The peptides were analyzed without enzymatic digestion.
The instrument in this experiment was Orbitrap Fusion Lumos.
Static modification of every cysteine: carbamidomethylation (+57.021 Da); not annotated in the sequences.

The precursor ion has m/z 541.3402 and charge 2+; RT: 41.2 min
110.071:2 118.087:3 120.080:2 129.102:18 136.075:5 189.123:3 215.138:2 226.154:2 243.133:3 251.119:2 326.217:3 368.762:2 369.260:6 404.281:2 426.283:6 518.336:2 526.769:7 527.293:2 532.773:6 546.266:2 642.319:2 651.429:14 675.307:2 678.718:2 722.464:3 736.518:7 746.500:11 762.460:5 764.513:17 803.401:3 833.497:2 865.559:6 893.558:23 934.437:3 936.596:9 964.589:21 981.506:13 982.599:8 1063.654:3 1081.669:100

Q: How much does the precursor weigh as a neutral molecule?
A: A neutral mass of 1080.666 Da follows from (m/z − 1.00728) × 2.

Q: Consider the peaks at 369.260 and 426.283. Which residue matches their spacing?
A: Gap 57.023: glycine (G), residue mass 57.021.

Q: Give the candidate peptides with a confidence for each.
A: RVLGPKIEAV 99%

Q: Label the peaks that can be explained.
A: 118.087 y1; 189.123 y2; 369.260 b3; 426.283 b4; 651.429 b6; 326.217 b6(2+); 764.513 b7; 893.558 b8; 964.589 b9; 746.500 b7-H2O; 736.518 a7; 865.559 a8; 936.596 a9; 1081.669 p

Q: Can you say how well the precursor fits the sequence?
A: The computed m/z is 541.3400; the error is therefore +0.3 ppm.

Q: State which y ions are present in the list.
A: y1 and y2.

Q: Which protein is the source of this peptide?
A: Hepatoma-derived growth factor-related protein 2 (HDGFL2, Q7Z4V5, Homo sapiens), residues 549 to 558.

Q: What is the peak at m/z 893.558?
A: m/z 893.558 is identified as b8, representing the first 8 residues (RVLGPKIE), charge 1+.